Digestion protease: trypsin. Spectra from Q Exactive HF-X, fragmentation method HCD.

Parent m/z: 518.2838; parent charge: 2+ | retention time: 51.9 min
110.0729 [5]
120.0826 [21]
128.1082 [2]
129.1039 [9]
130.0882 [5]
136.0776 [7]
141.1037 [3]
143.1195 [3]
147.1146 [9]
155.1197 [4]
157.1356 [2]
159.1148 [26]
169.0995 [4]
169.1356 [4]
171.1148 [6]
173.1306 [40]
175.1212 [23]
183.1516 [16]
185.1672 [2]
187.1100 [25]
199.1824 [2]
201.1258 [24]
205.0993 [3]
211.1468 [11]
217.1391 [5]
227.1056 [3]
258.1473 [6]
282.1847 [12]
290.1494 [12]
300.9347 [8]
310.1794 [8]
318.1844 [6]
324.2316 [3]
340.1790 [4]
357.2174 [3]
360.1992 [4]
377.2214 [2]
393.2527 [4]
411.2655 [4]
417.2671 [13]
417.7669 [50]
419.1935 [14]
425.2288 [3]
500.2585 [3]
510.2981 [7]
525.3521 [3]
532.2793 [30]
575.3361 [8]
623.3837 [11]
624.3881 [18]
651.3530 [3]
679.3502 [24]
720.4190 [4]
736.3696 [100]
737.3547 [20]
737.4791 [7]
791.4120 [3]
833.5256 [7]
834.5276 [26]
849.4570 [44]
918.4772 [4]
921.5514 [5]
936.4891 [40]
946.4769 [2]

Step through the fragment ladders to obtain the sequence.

A precursor at m/z 518.2838 with charge 2+ means a neutral mass of 1034.553 Da.

Starting from water plus a proton (19.018), the y series reads from the C-terminus:
y1 175.1212: +156.1034 = R
y2 290.1494: +115.0282 = D
y3 419.1935: +129.0441 = E
y4 532.2793: +113.0858 = L/I
y5 679.3502: +147.0709 = F
y6 736.3696: +57.0194 = G
y7 849.4570: +113.0874 = L/I
y8 936.4891: +87.0321 = S
The whole peptide (MH+) lies 99.07 above the last y ion, matching V

With a proton (1.007) as the starting point, the b ladder from the N-terminus reads:
b2 187.1100: +186.1027 = a gap that fits S + V (order open)
b4 357.2174: +170.1074 = a gap that fits A + V, or G + L/I (order open)

We match the spectrum to VSLGFLEDR, calculated mass 1034.540 Da. These steps cannot tell L from I.

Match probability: 99%
Peaks accounted for: 120.0826 imm F | 143.1195 int LG-CO | 159.1148 a2 | 169.0995 b2-H2O | 171.1148 int LG | 175.1212 y1 | 187.1100 b2 | 205.0993 int GF | 258.1473 int SLG | 282.1847 b3-H2O | 290.1494 y2 | 318.1844 int LGF | 340.1790 y5 2+ | 357.2174 b4 | 419.1935 y3 | 425.2288 y7 2+ | 532.2793 y4 | 679.3502 y5 | 736.3696 y6 | 849.4570 y7 | 918.4772 y8-H2O | 936.4891 y8
Apparently also in the isolation window: LSPLLSIYK (2+, m/z 517.32): 147.1146 y1 | 201.1258 b2 | 310.1794 y2 | 411.2655 b4 | 510.2981 y4 | 623.3837 y5 | 833.5256 y7